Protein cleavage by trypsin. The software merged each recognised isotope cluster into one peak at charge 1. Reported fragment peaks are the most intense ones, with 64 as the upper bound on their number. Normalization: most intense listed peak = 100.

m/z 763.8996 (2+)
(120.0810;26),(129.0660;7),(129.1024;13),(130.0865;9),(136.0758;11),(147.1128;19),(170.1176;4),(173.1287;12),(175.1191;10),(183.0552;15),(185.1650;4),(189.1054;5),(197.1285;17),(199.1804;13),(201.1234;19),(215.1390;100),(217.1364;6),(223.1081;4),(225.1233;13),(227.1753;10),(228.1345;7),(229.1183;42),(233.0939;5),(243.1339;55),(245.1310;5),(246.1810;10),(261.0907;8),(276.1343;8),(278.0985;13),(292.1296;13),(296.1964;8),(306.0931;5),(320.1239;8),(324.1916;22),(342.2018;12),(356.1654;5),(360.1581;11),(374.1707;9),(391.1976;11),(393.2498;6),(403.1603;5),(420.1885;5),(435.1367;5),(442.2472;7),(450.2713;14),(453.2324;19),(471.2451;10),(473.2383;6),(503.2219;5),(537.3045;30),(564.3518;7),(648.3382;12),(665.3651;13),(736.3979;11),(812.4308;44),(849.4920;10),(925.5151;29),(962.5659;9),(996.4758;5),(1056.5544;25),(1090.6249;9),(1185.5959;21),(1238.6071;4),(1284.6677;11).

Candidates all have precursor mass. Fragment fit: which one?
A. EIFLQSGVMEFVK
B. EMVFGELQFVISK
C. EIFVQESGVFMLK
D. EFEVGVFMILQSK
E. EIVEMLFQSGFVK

E. Matched b and y ions: 5 for A, 3 for B, 3 for C, 1 for D and 14 for E.

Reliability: 0.99
Peak assignments:
y1	147.1128
y2	246.1810
y3	393.2498
y4	450.2713
y5	537.3045
y6	665.3651
y7	812.4308
y8	925.5151
y9	1056.5544
y10	1185.5959
y11	1284.6677
b2	243.1339
b3	342.2018
b4	471.2451
y1-H2O	129.1024
y1-NH3	130.0865
y6-NH3	648.3382
b2-H2O	225.1233
b3-H2O	324.1916
b4-H2O	453.2324
a2	215.1390
int(VE-CO)	201.1234
int(ML-CO)	217.1364
int(VE)	229.1183
int(EM-CO)	233.0939
int(ML)	245.1310
int(EM)	261.0907
int(FQ)	276.1343
int(SGF)	292.1296
int(VEM)	360.1581
int(SGFV)	391.1976
int(FQSG)	420.1885
imm F	120.0810